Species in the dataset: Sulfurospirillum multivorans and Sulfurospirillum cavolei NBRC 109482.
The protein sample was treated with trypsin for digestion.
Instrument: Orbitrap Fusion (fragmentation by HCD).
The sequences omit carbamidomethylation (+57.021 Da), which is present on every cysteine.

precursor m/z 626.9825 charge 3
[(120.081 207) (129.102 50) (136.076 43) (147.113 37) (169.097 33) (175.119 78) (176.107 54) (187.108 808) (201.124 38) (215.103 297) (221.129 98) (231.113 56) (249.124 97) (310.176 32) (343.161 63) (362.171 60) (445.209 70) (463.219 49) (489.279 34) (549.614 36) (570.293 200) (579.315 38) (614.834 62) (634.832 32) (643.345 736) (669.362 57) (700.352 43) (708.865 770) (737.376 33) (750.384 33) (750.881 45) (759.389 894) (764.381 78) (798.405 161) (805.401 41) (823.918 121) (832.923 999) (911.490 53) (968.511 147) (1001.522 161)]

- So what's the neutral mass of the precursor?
  1877.926 Da, obtained as 3 × (m/z − 1.00728).

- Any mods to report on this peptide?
  No, none to report.

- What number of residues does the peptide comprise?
  A total of 17 residues.

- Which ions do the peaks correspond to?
  832.923 = y15^2, 759.389 = y14^2, 187.108 = a2, 708.865 = y13^2, 643.345 = y12^2, 215.103 = b2, 120.081 = imm. F, 1001.522 = y9, 823.918 = y15-18^2, 221.129 = internal FT-28, 249.124 = internal FT, 175.119 = y1, 445.209 = b4-18, 614.834 = y11^2, 362.171 = b3, 231.113 = internal FT-18, 463.219 = b4, 750.881 = y14-17^2, 700.352 = y13-17^2, 805.401 = y7, 579.315 = y10^2, 201.124 = internal SL, 489.279 = y4, 750.384 = y14-18^2, 634.832 = y12-17^2

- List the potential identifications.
  - DVFTMGARPVANMNSLR [0.99]
Likely co-fragmented peptide: GDLGIEVPYYK, charge 2, m/z 627.33; its peaks: 147.113 = y1, 310.176 = y2, 343.161 = b4, 570.293 = y4, 669.362 = y5, 798.405 = y6, 911.490 = y7, 968.511 = y8